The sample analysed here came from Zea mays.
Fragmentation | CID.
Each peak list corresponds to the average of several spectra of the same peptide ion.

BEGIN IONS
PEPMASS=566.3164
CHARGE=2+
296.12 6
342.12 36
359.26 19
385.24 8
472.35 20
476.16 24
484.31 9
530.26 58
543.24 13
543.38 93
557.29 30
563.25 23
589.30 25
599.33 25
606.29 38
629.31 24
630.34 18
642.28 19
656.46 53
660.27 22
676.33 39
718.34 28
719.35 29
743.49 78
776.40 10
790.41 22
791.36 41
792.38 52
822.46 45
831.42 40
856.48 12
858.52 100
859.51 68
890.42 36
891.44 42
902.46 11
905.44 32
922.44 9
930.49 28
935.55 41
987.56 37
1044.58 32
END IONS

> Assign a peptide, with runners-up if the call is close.
SGEDSIAIVLK
Confidence in the match: 0.99

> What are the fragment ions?
359.26 y3+ | 472.35 y4+ | 543.38 y5+ | 656.46 y6+ | 743.49 y7+ | 858.52 y8+ | 987.56 y9+ | 1044.58 y10+ | 476.16 b5+ | 660.27 b7+ | 642.28 b7-H2O+ | 557.29 parent-H2O++ | 385.24 SIAI internal | 859.51 y8+ iso1